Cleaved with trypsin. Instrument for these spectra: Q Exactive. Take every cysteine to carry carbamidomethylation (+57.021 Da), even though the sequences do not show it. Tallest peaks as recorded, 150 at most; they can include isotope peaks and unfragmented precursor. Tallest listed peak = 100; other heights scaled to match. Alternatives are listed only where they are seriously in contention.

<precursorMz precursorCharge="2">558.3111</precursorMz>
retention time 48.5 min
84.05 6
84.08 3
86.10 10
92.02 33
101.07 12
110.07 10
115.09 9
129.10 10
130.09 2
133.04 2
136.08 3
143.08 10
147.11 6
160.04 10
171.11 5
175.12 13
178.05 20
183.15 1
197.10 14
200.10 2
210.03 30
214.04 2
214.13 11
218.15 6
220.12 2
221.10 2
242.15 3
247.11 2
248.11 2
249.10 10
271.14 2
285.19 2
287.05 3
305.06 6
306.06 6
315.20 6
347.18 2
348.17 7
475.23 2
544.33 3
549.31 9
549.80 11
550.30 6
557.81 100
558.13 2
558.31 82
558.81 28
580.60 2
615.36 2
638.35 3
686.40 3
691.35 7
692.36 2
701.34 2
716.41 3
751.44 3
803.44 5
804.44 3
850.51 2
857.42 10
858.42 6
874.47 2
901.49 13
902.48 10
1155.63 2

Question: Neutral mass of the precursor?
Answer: Mass (neutral) 1114.608 Da, computed as (m/z − 1.00728) × 2.

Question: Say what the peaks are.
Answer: 175.12 is y1; 544.33 is y5; 615.36 is y6; 716.41 is y7; 803.44 is y8; 874.47 is y9; 171.11 is b2; 242.15 is b3; 549.31 is prec-H2O++; 549.80 is prec-NH3++; 558.31 is prec++; 84.05 is Q-NH3 immonium; 86.10 is L/I immonium; 101.07 is Q immonium; 550.30 is prec-NH3++ isotope; 558.81 is prec++ isotope; 804.44 is y8 isotope

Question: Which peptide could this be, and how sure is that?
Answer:
- LGAASTAQAVAR (very strong, 99%)

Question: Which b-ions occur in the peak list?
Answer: b2 and b3.